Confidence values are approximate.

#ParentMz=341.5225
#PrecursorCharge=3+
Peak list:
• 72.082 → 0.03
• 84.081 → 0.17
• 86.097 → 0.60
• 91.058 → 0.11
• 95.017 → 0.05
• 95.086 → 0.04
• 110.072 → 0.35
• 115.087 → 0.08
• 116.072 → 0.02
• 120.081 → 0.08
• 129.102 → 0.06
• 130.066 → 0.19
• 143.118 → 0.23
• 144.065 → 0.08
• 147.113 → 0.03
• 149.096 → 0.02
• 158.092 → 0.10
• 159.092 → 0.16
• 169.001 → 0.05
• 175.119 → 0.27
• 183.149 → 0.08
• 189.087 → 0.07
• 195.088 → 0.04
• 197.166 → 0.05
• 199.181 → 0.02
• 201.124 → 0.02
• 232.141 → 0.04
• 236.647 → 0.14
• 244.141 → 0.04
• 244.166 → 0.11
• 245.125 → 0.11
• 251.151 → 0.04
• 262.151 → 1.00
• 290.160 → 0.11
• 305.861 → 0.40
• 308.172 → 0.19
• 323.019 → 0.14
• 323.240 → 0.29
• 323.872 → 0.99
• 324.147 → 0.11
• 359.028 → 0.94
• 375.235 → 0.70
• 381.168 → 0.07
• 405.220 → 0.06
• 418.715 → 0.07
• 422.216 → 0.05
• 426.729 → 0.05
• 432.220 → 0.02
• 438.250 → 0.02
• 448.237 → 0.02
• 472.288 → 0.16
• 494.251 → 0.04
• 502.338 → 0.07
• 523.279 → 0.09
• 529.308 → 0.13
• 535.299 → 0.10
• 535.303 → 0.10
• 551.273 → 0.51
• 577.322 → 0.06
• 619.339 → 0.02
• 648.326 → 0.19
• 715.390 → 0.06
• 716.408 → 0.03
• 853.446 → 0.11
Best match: GIHWGPISR (99%)
Molecular formula: C47H71N15O11
Intensity explained: 53%
Protein: Peptide transporter PTR2 (SMACR_07567, A0A8S8ZVS7)
Species: Sordaria macrospora
Neutral mass: 1021.546 Da
Residues whose order the peaks leave open: G1-I2
Identified fragments: 175.119 y_1, 262.151 y_2, 375.235 y_3, 472.288 y_4, 236.647 y_4 2+, 529.308 y_5, 715.390 y_6, 426.729 y_7 2+, 308.172 b_3, 494.251 b_4, 551.273 b_5, 648.326 b_6, 158.092 y_1-NH3, 244.141 y_2-H2O, 245.125 y_2-NH3, 290.160 b_3-H2O, 143.118 a_2, 523.279 a_5, 201.124 int. IS, 251.151 int. IH, 324.147 int. HW, 381.168 int. HWG, 86.097 immonium L/I, 110.072 immonium H, 159.092 immonium W

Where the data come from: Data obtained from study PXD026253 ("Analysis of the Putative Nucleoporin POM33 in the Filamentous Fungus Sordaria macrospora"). The sample is from Sordaria macrospora. Experimental condition: material: mycelium; medium: biomalt maize medium (BMM), liquid; time: 3 days growth; extract: anti-TagRFP-T pulldown, in-gel tryptic digest. Protease for the digest: trypsin. Note that the instrument was Q Exactive HF. Note that fragments of known charge are reported as if singly charged.